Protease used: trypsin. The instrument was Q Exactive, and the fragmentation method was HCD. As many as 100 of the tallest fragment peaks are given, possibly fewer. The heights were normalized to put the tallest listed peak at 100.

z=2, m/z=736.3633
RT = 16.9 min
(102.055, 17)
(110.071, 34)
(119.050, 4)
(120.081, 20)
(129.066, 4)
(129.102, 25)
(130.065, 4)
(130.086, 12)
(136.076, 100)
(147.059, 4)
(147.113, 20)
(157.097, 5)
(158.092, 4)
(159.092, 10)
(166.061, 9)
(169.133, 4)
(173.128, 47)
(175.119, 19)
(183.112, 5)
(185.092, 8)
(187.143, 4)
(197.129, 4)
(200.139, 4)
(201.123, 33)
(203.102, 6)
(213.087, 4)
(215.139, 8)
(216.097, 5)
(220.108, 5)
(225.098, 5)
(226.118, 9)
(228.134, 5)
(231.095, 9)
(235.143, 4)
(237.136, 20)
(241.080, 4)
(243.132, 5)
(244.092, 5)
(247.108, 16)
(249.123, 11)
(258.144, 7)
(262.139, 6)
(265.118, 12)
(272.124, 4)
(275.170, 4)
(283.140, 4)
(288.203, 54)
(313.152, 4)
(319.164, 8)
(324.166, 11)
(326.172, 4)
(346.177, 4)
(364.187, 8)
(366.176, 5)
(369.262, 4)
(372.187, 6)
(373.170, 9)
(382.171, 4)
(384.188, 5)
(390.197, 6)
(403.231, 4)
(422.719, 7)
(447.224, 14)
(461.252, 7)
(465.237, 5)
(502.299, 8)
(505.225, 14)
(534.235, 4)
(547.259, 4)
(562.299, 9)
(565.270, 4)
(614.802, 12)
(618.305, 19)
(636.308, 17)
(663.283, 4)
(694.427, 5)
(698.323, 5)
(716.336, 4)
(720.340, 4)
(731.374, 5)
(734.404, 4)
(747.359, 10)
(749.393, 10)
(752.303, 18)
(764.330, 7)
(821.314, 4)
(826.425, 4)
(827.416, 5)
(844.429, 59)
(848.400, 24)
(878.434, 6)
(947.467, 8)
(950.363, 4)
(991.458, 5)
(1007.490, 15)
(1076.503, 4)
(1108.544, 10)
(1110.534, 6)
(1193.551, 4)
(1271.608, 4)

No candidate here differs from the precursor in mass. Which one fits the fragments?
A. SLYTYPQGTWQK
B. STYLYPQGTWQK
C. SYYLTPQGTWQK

SLYTYPQGTWQK, option A.

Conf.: 99%
Marked peaks: 129.102 [y1-18], 130.086 [y1-17], 136.076 [immonium Y], 147.113 [y1], 159.092 [immonium W], 173.128 [a2], 183.112 [b2-18], 201.123 [b2], 258.144 [y2-17], 275.170 [y2], 283.140 [int(PQG)], 346.177 [b3-18], 364.187 [b3], 384.188 [int(PQGT)], 422.719 [y7^2], 447.224 [b4-18], 461.252 [y3], 465.237 [b4], 562.299 [y4], 636.308 [y10^2], 698.323 [int(PQGTWQ)], 826.425 [y7-18], 827.416 [y7-17], 844.429 [y7], 1007.490 [y8], 1108.544 [y9], 1271.608 [y10]